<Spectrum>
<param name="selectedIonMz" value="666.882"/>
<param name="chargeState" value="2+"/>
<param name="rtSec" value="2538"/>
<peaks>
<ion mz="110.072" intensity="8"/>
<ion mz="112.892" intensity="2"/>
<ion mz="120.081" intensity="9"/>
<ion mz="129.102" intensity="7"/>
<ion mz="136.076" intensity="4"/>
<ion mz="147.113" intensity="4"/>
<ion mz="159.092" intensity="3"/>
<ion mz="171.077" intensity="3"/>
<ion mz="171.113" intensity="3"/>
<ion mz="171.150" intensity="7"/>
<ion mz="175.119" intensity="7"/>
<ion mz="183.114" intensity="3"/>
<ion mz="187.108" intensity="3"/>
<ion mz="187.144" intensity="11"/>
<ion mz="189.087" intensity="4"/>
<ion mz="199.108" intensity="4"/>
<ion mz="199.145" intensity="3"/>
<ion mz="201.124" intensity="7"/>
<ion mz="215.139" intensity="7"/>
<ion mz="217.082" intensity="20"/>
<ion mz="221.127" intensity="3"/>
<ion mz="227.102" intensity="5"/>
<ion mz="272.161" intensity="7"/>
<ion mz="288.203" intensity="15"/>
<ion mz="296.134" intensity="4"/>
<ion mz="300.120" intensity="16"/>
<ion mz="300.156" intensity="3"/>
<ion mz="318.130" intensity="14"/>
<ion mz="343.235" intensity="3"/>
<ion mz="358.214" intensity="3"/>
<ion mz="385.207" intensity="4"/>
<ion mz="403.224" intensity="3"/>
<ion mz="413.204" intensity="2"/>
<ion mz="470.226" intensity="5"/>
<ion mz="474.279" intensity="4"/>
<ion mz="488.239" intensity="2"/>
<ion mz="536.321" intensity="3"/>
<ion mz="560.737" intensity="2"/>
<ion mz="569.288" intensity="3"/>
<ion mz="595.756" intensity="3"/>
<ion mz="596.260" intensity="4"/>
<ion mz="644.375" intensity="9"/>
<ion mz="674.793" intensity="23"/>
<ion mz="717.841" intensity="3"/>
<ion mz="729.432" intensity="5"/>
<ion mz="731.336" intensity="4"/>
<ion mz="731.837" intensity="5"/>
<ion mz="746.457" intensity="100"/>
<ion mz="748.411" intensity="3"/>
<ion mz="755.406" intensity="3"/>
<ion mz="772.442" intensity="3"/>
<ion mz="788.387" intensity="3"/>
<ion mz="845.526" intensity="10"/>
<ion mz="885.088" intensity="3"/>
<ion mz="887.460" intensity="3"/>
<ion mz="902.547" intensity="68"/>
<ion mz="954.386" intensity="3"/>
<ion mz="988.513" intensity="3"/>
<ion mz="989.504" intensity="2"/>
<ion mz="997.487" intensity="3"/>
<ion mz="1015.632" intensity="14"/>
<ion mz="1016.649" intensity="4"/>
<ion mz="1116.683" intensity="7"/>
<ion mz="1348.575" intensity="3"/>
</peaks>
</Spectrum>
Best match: TDTIGVPIFLTR - 0.99
Theoretical neutral mass: 1331.7449 Da; Cleavages seen: 7 of 11; From protein: Asparagine--tRNA ligase, cytoplasmic (DED81, P38707); Position in protein: 434-445; Organism: Saccharomyces cerevisiae; Measured neutral mass: 1331.749 Da; Specificity: one end was not made by the enzyme; Order not shown by the fragments: T1-D2, P7-I8, F9-T11
Peak assignments: [(120.081, "immonium F"), (171.113, "internal-IG"), (175.119, "y1"), (187.144, "internal-TI-28"), (189.087, "a2"), (215.139, "internal-TI"), (217.082, "b2"), (272.161, "internal-TIG"), (300.120, "b3-18"), (318.130, "b3"), (358.214, "internal-PIF"), (413.204, "b4-18"), (470.226, "b5-18"), (488.239, "b5"), (536.321, "y4"), (569.288, "b6-18"), (729.432, "y6-17"), (746.457, "y6"), (845.526, "y7"), (902.547, "y8"), (1015.632, "y9"), (1116.683, "y10")]

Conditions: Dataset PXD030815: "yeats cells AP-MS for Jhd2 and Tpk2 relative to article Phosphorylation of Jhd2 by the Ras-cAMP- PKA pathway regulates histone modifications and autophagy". Species of origin: Saccharomyces cerevisiae. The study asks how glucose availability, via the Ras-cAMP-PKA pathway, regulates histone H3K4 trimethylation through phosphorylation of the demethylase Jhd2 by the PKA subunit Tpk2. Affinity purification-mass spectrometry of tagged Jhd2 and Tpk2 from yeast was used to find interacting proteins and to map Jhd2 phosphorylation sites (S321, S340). Sample conditions: material: affinity-purified protein complexes from cell lysate; medium: YPD rich medium; time: grown to OD600 1.0; extract: anti-FLAG or IgG bead affinity purification, on-bead trypsin digest. The protein sample was treated with trypsin for digestion. The peptide ions were fragmented by HCD; the mass spectrometer was Q Exactive HF.